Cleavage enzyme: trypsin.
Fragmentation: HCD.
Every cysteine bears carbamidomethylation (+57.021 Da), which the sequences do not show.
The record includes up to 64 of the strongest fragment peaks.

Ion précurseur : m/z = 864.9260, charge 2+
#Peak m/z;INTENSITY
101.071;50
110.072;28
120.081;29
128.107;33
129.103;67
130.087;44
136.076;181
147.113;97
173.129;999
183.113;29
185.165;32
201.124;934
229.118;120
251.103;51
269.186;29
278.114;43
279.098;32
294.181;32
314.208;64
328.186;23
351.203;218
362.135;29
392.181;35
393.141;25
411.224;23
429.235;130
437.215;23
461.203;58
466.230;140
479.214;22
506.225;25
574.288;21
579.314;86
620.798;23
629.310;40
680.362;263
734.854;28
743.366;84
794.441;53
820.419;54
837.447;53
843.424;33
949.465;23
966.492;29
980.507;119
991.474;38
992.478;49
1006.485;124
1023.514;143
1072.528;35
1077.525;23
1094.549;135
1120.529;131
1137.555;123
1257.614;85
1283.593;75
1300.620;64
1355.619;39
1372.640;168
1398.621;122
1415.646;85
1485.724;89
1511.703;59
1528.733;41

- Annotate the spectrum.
  120.081 [imm F]; 129.103 [y1-H2O]; 130.087 [y1-NH3]; 136.076 [imm Y]; 147.113 [y1]; 173.129 [a2]; 183.113 [b2-H2O]; 201.124 [b2]; 229.118 [internal ID]; 251.103 [internal DY-CO]; 278.114 [internal YN]; 279.098 [internal DY]; 294.181 [y2]; 314.208 [b3]; 328.186 [internal VID]; 351.203 [y3]; 392.181 [internal IDY]; 393.141 [internal DYN]; 411.224 [b4-H2O]; 429.235 [b4]; 466.230 [y4]; 506.225 [internal IDYN]; 574.288 [b5-H2O]; 579.314 [y5]; 680.362 [y6]; 820.419 [y7-NH3]; 837.447 [y7]; 949.465 [y8-NH3]; 966.492 [y8]; 1006.485 [y9-NH3]; 1023.514 [y9]; 1120.529 [y10-NH3]; 1137.555 [y10]; 1283.593 [y11-NH3]; 1300.620 [y11]; 1398.621 [y12-NH3]; 1415.646 [y12]; 1511.703 [y13-NH3]; 1528.733 [y13]

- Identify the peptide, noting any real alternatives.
  * TVIDYNGER[+0.9840]TLDGFK 0.99

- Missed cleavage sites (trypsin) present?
  It has none.

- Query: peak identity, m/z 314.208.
  Ion: b3. m/z: 314.208. Corresponds to the first 3 residues (TVI), charge 1+.

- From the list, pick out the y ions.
  y1, y2, y3, y4, y5, y6, y7, y8, y9, y10, y11, y12 and y13.

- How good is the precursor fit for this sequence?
  Calculated m/z: 864.9256; error: +0.5 ppm.